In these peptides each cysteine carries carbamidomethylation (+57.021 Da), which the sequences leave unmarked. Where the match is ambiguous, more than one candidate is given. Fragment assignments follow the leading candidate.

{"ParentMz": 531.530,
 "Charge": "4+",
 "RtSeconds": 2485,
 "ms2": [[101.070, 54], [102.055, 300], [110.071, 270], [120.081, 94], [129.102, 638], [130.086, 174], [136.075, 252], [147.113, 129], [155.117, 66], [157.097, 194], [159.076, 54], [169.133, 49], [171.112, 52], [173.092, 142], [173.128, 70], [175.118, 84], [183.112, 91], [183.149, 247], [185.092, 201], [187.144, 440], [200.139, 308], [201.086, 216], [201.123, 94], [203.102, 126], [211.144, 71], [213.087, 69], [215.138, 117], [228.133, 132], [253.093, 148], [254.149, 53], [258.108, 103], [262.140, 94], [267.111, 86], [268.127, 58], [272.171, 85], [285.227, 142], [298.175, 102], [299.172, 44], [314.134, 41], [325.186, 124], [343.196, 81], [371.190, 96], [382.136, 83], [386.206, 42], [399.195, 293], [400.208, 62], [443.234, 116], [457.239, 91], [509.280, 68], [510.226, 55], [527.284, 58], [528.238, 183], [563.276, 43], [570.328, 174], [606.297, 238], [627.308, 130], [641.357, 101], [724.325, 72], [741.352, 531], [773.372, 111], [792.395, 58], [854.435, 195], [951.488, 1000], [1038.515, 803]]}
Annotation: 147.113 (y1) | 262.140 (y2) | 399.195 (y3) | 528.238 (y4) | 627.308 (y5) | 741.352 (y6) | 854.435 (y7) | 951.488 (y8) | 1038.515 (y9) | 200.139 (b2) | 457.239 (b5) | 570.328 (b6) | 641.357 (b7) | 129.102 (y1-H2O) | 130.086 (y1-NH3) | 510.226 (y4-H2O) | 724.325 (y6-NH3) | 183.112 (b2-NH3) | 254.149 (b3-NH3) | 157.097 (internal SP-CO) | 171.112 (internal GI) | 173.092 (internal AE-CO) | 173.128 (internal IS-CO) | 183.149 (internal PI-CO) | 185.092 (internal SP) | 187.144 (internal TI-CO) | 201.086 (internal AE) | 201.123 (internal IS) | 203.102 (internal TT) | 211.144 (internal PI) | 215.138 (internal TI) | 253.093 (internal HD) | 258.108 (internal AEG) | 298.175 (internal ISP) | 325.186 (internal PIN) | 371.190 (internal AEGI) | 382.136 (internal EHD) | 102.055 (Imm-E) | 110.071 (Imm-H)
Candidates, best first:
1) AKAEGIAETTISPINVEHDK (very high, 99%)
Elemental formula: C91H151N25O33 | Explained intensity: 79% | Bonds covered: 13 of 19 | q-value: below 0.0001 | Neutral mass: 2122.091 Da | Order taken from the database: A1-K2, A3-G5, E8-I11
Another precursor seems to contribute: NIAVSSTESVYGNPR (3+, m/z 531.93): 175.118 (y1) | 228.133 (b2) | 272.171 (y2) | 299.172 (b3) | 443.234 (y4) | 606.297 (y5) | 792.395 (y7)

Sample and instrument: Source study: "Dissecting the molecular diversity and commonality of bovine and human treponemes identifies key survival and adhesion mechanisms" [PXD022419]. Recorded for this sample: material: cell pellet. The proteins were cleaved with trypsin. Spectra were acquired on Q Exactive.